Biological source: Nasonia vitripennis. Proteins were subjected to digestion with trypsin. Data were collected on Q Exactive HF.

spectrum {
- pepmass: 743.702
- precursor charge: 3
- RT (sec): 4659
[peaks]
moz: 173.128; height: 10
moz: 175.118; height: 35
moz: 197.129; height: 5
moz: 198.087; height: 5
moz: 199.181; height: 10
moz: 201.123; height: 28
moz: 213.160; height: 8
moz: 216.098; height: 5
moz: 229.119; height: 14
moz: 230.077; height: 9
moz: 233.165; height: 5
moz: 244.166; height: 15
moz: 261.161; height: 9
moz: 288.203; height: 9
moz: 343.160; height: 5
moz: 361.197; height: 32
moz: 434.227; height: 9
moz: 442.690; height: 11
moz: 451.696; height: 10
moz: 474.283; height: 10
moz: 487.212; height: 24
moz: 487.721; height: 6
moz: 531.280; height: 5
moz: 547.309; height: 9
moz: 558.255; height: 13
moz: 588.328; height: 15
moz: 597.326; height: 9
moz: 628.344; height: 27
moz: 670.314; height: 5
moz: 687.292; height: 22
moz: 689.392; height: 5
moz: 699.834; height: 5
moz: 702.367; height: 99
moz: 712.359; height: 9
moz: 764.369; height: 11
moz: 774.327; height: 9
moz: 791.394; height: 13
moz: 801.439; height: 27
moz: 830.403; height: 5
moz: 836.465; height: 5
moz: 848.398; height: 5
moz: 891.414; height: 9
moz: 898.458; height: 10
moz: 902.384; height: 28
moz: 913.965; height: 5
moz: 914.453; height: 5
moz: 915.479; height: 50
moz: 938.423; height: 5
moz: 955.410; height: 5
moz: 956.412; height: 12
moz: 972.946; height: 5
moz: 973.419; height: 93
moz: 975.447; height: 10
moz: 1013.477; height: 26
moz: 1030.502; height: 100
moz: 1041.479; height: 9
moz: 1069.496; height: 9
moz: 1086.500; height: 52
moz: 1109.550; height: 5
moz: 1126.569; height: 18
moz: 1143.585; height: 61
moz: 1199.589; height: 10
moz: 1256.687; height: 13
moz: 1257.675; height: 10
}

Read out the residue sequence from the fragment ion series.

Precursor (3+) at m/z 743.702: neutral mass 2228.084 Da.

The y ions, taken from the C-terminus, build up from water plus a proton (19.018):
y1 175.118: +156.100 = R
y2 361.197: +186.079 = W
y3 474.283: +113.086 = L/I
y4 588.328: +114.045 = N
y5 702.367: +114.039 = N
y6 801.439: +99.072 = V
y7 915.479: +114.040 = N
y8 1030.502: +115.023 = D
y9 1143.585: +113.083 = L/I
y10 1256.687: +113.102 = L/I
What remains between the final y ion and the whole peptide (MH+)? 972.40 = an open gap

Reading the b ions from the N-terminus, with a proton (1.007) as the start:
b ion 558.255: +557.248 = an open gap
b ion 687.292: +129.037 = E
b ion 774.327: +87.035 = S
b ion 902.384: +128.057 = Q
b ion 973.419: +71.035 = A
b ion 1086.500: +113.081 = L/I
b ion 1199.589: +113.089 = L/I

What the steps support is {557.248}ESQALLDNVNNLWR; they leave the rest open. I and L are not distinguished.

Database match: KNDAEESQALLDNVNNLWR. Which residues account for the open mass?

KNDAE accounts for the 557.248 gap (calc. 557.245).
Its calculated mass is 2228.082 Da, and the precursor gives 2228.084.

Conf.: 0.99
Ion assignments: 1030.502 is y8; 702.367 is y5; 973.419 is b9; 1143.585 is y9; 1086.500 is b10; 915.479 is y7; 175.118 is y1; 361.197 is y2; 201.123 is int LD-CO; 902.384 is b8; 801.439 is y6; 1013.477 is y8-NH3; 487.212 is b9²⁺; 687.292 is b6; 1126.569 is y9-NH3; 588.328 is y4; 229.119 is int LD; 558.255 is b5; 1256.687 is y10; 956.412 is b9-NH3; 442.690 is b8-H2O²⁺; 764.369 is b14²⁺; 474.283 is y3; 451.696 is b8²⁺; 898.458 is y7-NH3; 1199.589 is b11; 1069.496 is b10-NH3; 774.327 is b7; 230.077 is int ND; 216.098 is int SQ; 343.160 is int LDN; 198.087 is int SQ-H2O; 955.410 is b9-H2O